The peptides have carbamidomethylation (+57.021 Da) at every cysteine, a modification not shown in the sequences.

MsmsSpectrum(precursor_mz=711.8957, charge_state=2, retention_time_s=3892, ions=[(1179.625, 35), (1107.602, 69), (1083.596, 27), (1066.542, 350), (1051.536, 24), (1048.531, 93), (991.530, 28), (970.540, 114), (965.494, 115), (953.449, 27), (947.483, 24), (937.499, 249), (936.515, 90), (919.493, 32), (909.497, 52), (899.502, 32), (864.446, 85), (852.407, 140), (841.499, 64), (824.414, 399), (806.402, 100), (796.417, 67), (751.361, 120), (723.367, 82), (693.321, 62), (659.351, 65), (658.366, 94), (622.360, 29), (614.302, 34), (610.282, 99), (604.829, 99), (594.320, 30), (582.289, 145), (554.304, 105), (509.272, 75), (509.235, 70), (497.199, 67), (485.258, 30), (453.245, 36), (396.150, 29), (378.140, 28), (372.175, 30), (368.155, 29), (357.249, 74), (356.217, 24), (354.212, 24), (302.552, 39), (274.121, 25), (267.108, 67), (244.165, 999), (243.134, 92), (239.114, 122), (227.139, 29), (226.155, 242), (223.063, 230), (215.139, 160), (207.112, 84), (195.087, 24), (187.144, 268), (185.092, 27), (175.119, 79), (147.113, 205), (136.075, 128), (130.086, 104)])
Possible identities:
1. TLTHEEILEIPK: almost certain
Modifications: none | Molecular formula: C64H107N15O21 | Error: +0.2 ppm | Bonds covered: 9 of 11 | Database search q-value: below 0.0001 | Neutral mass: 1421.777 Da
Fragment assignments: y1-NH3 at 130.09 | y1 at 147.11 | a2 at 187.14 | b2 at 215.14 | y2-H2O at 226.16 | y2-NH3 at 227.14 | int. TH at 239.11 | int. EI at 243.13 | y2 at 244.17 | int. HE at 267.11 | int. EIL at 356.22 | y3 at 357.25 | int. THE at 368.16 | int. EEI at 372.18 | int. HEE-H2O at 378.14 | int. HEE at 396.15 | b4 at 453.25 | int. EEIL at 485.26 | int. THEE at 497.20 | int. HEEI at 509.24 | y9++ at 554.30 | b5 at 582.29 | y10++ at 604.83 | b6-H2O at 693.32 | a7 at 796.42 | b7-H2O at 806.40 | b7 at 824.41 | y7 at 841.50 | a8 at 909.50 | b8-H2O at 919.49 | b8 at 937.50 | y8 at 970.54 | b9-H2O at 1048.53 | b9 at 1066.54 | y9 at 1107.60 | b10 at 1179.63

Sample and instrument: The sample comes from Cajanus cajan. Experimental condition: material: leaf. The enzyme used for digestion was trypsin. The peptides were measured on Q Exactive HF.